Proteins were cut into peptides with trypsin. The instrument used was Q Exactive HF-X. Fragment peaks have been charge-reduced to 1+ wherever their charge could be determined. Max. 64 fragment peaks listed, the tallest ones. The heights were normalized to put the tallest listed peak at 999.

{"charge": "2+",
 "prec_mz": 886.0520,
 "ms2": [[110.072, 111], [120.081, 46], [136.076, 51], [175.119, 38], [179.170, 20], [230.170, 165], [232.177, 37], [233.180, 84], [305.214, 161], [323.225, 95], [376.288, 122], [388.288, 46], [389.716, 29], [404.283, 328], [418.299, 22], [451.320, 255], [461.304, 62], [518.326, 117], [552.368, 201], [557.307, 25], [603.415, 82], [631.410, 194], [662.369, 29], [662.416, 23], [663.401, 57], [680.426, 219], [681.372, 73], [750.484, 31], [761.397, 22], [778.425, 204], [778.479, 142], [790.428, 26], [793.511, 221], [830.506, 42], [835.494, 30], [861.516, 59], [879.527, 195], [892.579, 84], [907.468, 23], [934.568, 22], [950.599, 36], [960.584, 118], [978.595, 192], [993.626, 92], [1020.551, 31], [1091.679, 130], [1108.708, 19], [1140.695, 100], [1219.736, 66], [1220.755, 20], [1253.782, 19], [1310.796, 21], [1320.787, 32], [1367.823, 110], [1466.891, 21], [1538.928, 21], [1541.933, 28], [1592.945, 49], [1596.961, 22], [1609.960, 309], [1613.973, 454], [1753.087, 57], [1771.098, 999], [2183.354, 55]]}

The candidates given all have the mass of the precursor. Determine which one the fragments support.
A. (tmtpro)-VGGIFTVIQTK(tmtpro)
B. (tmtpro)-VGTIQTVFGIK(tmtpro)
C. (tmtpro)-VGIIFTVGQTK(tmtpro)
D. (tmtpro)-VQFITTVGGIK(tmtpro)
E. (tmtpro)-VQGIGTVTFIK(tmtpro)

Answer: A
b and y ions matched in the spectrum: 20 for A, 6 for B, 10 for C, 4 for D and 4 for E.

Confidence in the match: confident
Peak labels:
m/z 451.320: y1
m/z 552.368: y2
m/z 680.426: y3
m/z 793.511: y4
m/z 892.579: y5
m/z 993.626: y6
m/z 1140.695: y7
m/z 1253.782: y8
m/z 1310.796: y9
m/z 1367.823: y10
m/z 404.283: b1
m/z 461.304: b2
m/z 518.326: b3
m/z 631.410: b4
m/z 778.479: b5
m/z 879.527: b6
m/z 978.595: b7
m/z 1091.679: b8
m/z 1219.736: b9
m/z 1320.787: b10
m/z 662.416: y3-18
m/z 663.401: y3-17
m/z 861.516: b6-18
m/z 960.584: b7-18
m/z 376.288: a1
m/z 603.415: a4
m/z 750.484: a5
m/z 950.599: a7
m/z 1771.098: p
m/z 120.081: F immonium
m/z 305.214: whole tag